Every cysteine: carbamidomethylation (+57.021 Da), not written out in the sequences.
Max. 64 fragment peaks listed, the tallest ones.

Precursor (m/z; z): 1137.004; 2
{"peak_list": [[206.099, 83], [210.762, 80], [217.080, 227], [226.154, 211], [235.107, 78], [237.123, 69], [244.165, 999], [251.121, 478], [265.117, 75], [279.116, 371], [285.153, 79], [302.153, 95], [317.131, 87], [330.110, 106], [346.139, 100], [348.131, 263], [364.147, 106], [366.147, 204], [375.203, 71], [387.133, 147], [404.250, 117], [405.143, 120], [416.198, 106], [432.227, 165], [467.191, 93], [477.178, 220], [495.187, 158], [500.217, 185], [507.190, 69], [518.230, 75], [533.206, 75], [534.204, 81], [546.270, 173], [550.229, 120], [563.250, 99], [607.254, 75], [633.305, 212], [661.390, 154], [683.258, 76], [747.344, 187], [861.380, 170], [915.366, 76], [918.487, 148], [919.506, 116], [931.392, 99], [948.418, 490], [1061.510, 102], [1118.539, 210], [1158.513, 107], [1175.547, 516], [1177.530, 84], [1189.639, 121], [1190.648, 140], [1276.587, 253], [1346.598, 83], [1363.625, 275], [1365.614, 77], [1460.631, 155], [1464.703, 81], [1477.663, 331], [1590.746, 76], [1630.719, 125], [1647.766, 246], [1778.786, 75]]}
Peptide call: MFSEMGLNSTGGLSNNSNGMPK
Probability correct: 0.99
Modified residues: none | Chemical formula: C92H149N27O34S3 | Calculated mass: 2271.9922 Da | Matched intensity: 75% | Bonds covered: 19 of 21 | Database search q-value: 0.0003 | Precursor neutral mass: 2271.993 Da
Fragment matches: internal-SE = 217.080, y2-H2O+ = 226.154, internal-FS = 235.107, y2+ = 244.165, a2+ = 251.121, b2+ = 279.116, internal-GLN = 285.153, internal-MGL = 302.153, internal-FSE-H2O = 346.139, b3-H2O+ = 348.131, internal-FSE = 364.147, b3+ = 366.147, y3+ = 375.203, internal-SEMG = 405.143, internal-MGLN = 416.198, y4+ = 432.227, b4-H2O+ = 477.178, b4+ = 495.187, y5+ = 546.270, y6+ = 633.305, b6+ = 683.258, y7+ = 747.344, y8+ = 861.380, y9-NH3+ = 931.392, y9+ = 948.418, y10+ = 1061.510, y11+ = 1118.539, y12-NH3+ = 1158.513, y12+ = 1175.547, y13+ = 1276.587, y14-NH3+ = 1346.598, y14+ = 1363.625, y15-NH3+ = 1460.631, y15+ = 1477.663, y16+ = 1590.746, y17-NH3+ = 1630.719, y17+ = 1647.766, y18+ = 1778.786

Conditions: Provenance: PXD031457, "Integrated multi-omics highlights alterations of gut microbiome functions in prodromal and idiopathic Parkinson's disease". Peptides were generated by digestion with trypsin. Spectrometer: Q Exactive HF.